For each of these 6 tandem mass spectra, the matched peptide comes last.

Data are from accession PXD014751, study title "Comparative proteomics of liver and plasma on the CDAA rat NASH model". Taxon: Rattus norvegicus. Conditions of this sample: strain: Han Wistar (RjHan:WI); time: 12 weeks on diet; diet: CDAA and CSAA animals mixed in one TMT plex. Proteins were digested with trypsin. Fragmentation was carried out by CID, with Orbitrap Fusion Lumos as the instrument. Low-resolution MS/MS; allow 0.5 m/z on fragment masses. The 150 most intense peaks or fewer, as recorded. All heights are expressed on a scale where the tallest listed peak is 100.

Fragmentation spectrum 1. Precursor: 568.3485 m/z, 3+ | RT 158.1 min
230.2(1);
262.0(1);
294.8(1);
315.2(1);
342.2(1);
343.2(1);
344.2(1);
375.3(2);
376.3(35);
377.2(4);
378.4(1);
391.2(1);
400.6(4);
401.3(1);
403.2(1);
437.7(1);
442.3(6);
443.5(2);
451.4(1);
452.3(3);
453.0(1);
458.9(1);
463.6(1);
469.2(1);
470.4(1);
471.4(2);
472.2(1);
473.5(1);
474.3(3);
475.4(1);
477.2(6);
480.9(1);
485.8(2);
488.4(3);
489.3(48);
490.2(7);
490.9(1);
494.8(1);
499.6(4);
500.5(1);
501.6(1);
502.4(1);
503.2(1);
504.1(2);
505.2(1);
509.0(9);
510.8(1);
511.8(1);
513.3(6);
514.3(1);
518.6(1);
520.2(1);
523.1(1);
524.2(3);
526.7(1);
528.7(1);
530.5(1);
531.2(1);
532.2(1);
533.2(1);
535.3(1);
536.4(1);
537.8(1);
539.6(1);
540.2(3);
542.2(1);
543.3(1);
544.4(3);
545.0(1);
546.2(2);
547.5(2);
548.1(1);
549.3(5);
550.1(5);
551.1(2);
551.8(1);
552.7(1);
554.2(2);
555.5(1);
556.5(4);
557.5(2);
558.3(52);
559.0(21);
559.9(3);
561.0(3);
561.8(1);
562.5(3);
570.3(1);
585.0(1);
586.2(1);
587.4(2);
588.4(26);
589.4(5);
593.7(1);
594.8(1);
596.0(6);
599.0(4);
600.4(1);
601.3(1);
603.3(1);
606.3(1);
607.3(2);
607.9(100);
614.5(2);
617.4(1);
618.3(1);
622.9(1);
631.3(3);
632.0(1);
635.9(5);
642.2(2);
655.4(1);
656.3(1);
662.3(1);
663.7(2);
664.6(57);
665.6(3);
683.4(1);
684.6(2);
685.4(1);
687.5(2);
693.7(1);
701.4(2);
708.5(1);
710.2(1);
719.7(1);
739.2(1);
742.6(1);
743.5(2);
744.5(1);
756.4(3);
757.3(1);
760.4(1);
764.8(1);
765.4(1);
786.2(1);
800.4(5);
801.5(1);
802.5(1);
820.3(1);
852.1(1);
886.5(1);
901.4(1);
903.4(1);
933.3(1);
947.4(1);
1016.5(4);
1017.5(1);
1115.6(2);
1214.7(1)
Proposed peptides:
#1 [TMT6plex]-AVLTEGTDVVIK[TMT6plex] [0.99]
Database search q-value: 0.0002
Peak labels:
376.3 → y1
377.2 → y1 isotope
442.3 → b7-18^2
452.3 → y6^2
471.4 → y2-18
472.2 → y2-18 isotope
489.3 → y2
490.2 → y2 isotope
509.0 → b8^2
513.3 → b3
514.3 → b3 isotope
549.3 → b9-18^2
558.3 → b9^2
588.4 → y3
589.4 → y3 isotope
596.0 → y9^2
599.0 → b10-18^2
607.9 → b10^2
664.6 → b11^2
800.4 → b6
801.5 → b6 isotope
1016.5 → b8
1017.5 → b8 isotope
1115.6 → b9

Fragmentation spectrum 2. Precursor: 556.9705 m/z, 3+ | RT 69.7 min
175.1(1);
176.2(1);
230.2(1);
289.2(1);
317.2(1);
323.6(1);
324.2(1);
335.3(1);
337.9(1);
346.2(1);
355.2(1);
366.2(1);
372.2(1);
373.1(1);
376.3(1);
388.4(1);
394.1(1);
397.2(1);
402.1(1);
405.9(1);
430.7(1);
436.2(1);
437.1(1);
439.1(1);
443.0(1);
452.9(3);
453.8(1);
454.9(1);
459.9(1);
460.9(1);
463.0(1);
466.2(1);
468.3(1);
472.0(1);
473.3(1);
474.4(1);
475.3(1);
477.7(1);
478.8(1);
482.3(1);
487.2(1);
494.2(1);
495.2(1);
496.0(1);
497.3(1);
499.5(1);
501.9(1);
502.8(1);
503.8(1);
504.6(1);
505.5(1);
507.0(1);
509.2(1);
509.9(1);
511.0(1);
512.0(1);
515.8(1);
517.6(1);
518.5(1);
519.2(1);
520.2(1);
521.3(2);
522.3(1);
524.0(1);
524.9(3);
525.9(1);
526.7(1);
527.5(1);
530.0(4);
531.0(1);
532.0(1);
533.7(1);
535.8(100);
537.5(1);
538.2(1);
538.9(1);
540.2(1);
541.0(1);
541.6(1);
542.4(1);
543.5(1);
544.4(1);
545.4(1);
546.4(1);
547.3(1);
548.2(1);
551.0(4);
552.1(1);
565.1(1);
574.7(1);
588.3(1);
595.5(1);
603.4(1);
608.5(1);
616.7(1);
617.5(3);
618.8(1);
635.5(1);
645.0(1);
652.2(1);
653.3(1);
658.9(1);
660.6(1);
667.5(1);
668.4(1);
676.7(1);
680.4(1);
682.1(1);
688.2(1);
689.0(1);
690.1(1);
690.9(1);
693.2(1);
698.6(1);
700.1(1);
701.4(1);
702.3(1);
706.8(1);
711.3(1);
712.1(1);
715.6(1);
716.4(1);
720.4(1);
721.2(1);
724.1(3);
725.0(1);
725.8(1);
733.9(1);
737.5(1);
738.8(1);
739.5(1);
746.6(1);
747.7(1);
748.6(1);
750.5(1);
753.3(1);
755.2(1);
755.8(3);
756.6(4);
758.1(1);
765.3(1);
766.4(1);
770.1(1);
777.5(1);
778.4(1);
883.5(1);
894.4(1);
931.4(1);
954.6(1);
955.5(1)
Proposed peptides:
#1 [TMT6plex]-SK[TMT6plex]TEISEM[Oxidation]NR [0.90]
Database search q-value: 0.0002
Peak labels:
452.9 → b4^2
551.0 → parent-18^3
617.5 → b7^2

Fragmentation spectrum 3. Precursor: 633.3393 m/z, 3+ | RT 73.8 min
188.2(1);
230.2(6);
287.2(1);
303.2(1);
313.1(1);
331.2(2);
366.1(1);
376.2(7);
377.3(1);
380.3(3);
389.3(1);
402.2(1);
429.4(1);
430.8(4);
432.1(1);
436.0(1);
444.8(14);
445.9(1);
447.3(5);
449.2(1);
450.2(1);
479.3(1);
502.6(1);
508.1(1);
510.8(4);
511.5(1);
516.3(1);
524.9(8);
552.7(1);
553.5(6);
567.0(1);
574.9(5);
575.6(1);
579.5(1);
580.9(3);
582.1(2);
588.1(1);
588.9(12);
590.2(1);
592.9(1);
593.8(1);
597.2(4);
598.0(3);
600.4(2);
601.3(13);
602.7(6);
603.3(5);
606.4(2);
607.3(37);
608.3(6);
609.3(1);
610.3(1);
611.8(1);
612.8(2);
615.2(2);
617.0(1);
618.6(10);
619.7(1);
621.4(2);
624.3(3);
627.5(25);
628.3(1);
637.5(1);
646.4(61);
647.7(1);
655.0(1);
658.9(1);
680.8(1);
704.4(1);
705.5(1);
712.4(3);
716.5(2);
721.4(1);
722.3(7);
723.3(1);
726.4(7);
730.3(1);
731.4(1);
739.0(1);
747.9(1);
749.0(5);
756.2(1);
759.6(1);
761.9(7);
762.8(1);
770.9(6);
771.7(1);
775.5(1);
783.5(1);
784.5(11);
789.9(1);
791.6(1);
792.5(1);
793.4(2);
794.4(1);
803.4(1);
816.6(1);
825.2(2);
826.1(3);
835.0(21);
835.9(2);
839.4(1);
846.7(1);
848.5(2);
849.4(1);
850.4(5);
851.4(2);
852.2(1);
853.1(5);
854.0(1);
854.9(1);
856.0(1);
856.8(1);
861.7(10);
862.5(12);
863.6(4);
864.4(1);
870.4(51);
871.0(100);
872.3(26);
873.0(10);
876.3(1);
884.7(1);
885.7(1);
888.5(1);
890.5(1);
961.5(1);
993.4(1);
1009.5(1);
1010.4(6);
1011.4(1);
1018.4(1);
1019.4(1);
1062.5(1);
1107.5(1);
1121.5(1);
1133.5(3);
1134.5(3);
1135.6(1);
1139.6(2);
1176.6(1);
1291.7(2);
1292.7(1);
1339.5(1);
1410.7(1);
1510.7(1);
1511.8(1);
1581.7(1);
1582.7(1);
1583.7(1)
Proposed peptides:
#1 [TMT6plex]-TAK[TMT6plex]EC[Carbamidomethyl]GADC[Carbamidomethyl]AK[TMT6plex] [0.99]
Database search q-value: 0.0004
Peak labels:
331.2 → b1
376.2 → y1
377.3 → y1 isotope
380.3 → b3^2
444.8 → b4^2
447.3 → y2
524.9 → b5^2
553.5 → b6^2
588.9 → b7^2
607.3 → y3
608.3 → y3 isotope
627.5 → parent-18^3
646.4 → b8^2
722.3 → y4
723.3 → y4 isotope
726.4 → b9^2
749.0 → y9^2
761.9 → b10^2
784.5 → y10^2
793.4 → y5
794.4 → y5 isotope
850.4 → y6
851.4 → y6 isotope
870.4 → b4-18
1010.4 → y7
1011.4 → y7 isotope
1139.6 → y8
1291.7 → b8
1292.7 → b8 isotope

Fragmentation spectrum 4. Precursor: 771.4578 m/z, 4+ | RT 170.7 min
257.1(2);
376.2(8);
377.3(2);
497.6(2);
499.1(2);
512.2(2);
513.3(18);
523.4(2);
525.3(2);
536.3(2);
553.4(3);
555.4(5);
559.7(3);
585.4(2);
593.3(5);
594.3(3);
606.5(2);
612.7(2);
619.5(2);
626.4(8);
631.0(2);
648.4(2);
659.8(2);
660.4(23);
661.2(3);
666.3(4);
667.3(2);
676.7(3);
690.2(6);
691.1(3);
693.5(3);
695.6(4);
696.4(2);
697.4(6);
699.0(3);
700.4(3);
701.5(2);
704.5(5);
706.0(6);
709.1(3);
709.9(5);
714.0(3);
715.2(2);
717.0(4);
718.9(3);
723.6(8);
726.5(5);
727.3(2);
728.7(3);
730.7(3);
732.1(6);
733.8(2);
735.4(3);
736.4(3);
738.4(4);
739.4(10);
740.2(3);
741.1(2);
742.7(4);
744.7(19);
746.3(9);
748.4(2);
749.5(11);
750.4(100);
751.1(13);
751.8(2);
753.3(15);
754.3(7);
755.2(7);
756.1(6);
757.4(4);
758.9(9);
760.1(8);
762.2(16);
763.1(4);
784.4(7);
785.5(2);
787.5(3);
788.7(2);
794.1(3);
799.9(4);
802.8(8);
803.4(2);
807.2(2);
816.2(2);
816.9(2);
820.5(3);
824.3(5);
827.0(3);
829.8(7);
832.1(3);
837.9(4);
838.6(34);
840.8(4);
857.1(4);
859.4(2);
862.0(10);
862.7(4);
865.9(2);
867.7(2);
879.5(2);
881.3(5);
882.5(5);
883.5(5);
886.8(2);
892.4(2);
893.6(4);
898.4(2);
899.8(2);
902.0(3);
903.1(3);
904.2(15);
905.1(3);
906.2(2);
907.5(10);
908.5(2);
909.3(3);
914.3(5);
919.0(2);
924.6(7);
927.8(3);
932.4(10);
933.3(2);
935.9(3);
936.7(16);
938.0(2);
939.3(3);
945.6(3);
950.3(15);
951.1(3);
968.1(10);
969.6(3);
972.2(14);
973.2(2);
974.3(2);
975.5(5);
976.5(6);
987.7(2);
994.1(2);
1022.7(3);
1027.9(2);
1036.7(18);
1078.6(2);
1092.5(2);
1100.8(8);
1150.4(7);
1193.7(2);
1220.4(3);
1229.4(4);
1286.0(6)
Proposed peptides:
#1 [TMT6plex]-VGLVQNRIPLPTSAPVAEQVSALHK[TMT6plex] [0.99]
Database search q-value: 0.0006
Peak labels:
376.2 → y1
377.3 → y1 isotope
513.3 → y2
660.4 → b10^2
697.4 → y4
726.5 → b5
727.3 → b5 isotope
750.4 → b12-18^2
784.4 → y5
785.5 → y5 isotope
838.6 → b14^2
936.7 → b16^2
972.2 → b17^2
1036.7 → b18^2
1100.8 → b19^2

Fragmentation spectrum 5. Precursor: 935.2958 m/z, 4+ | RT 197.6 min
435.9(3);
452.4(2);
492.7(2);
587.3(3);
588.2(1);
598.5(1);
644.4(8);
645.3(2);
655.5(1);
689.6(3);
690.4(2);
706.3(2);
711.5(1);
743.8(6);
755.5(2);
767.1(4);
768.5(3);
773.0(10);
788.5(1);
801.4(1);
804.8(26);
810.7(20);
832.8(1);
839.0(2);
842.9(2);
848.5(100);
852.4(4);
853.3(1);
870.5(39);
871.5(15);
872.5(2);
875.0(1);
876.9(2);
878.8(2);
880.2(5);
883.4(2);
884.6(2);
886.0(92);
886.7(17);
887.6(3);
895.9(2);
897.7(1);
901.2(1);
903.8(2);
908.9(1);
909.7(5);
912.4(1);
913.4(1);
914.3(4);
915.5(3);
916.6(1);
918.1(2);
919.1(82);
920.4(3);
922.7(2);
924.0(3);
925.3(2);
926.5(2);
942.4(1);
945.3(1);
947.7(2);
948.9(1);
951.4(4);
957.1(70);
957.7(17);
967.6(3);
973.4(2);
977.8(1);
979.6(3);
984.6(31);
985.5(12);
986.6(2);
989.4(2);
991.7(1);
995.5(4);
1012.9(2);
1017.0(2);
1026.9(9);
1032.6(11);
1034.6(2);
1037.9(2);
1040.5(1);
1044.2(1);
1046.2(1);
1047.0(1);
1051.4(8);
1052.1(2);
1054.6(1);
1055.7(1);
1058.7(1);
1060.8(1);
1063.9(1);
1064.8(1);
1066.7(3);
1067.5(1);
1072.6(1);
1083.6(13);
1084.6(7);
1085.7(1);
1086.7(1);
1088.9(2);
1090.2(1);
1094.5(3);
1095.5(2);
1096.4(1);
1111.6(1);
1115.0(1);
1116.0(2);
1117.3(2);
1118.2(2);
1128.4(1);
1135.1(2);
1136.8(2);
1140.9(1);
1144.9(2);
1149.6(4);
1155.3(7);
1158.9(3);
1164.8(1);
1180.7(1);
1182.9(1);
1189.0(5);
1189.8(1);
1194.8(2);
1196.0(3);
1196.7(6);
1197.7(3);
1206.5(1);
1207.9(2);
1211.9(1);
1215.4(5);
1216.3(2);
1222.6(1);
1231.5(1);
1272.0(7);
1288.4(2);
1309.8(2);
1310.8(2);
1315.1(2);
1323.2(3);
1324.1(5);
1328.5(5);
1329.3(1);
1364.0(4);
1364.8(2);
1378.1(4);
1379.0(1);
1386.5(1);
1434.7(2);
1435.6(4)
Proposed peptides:
#1 [TMT6plex]-SK[TMT6plex]NDTSLK[TMT6plex]QAQLNLSILLVNPEGPTLTR [0.99]
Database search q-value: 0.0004
Peak labels:
452.4 → b4^2
587.3 → y5
588.2 → y5 isotope
644.4 → y6
645.3 → y6 isotope
804.8 → b16-18^3 or b16-17^3
810.7 → b16^3
848.5 → b17^3
870.5 → y8
871.5 → y8 isotope
886.0 → b18^3
919.1 → b19^3
957.1 → b20^3
984.6 → y9
985.5 → y9 isotope
1032.6 → b22^3
1051.4 → b23^3
1083.6 → y10
1084.6 → y10 isotope
1196.7 → y11
1197.7 → y11 isotope
1215.4 → b16^2
1328.5 → b18^2

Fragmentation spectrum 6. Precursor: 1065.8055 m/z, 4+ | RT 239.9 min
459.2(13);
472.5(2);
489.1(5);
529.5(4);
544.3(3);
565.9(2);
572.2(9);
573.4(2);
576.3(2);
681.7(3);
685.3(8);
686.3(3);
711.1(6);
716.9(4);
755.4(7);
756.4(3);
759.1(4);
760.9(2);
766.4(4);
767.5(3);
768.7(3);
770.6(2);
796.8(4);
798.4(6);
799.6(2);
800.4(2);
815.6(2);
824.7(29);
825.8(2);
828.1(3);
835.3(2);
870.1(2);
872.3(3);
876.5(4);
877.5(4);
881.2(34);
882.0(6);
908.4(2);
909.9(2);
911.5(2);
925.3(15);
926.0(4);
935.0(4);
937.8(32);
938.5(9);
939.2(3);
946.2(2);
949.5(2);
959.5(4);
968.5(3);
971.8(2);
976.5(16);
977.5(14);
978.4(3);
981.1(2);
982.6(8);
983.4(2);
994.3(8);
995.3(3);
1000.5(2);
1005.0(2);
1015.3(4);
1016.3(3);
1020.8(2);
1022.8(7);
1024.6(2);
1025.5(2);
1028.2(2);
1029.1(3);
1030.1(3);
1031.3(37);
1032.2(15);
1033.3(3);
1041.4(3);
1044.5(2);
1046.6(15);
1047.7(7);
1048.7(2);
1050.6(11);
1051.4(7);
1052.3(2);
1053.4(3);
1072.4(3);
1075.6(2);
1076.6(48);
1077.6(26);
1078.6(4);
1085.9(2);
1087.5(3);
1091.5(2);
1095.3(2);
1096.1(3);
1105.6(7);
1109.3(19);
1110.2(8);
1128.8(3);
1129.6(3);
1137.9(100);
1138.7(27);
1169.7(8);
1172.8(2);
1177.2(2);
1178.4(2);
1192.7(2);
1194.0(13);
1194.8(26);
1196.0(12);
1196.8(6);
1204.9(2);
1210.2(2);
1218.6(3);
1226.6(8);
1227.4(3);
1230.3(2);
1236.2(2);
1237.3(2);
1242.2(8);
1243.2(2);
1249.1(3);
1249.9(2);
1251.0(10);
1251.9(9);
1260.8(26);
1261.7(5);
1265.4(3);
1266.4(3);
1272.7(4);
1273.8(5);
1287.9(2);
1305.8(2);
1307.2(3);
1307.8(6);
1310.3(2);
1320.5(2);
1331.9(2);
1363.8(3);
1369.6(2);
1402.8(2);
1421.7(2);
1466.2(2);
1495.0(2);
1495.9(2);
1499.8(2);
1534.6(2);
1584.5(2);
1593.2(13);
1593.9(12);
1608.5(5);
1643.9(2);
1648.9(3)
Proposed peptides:
#1 [TMT6plex]-QAFQGDTVPVFDLLILGVGPDGHTC[Carbamidomethyl]SLFPGHPLLQER [0.99]
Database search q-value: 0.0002
Peak labels:
755.4 → y6
756.4 → y6 isotope
824.7 → b13^2
876.5 → b6
881.2 → b14^2
925.3 → y16^2
937.8 → b15^2
959.5 → b7-18
1031.3 → y18^2
1046.6 → y9
1047.7 → y9 isotope
1050.6 → y19-18^2
1076.6 → b8
1077.6 → b8 isotope
1109.3 → y20^2
1137.9 → y21^2
1194.0 → y22^2
1251.0 → y23^2
1272.7 → b10
1363.8 → y25^2
1593.2 → y29^2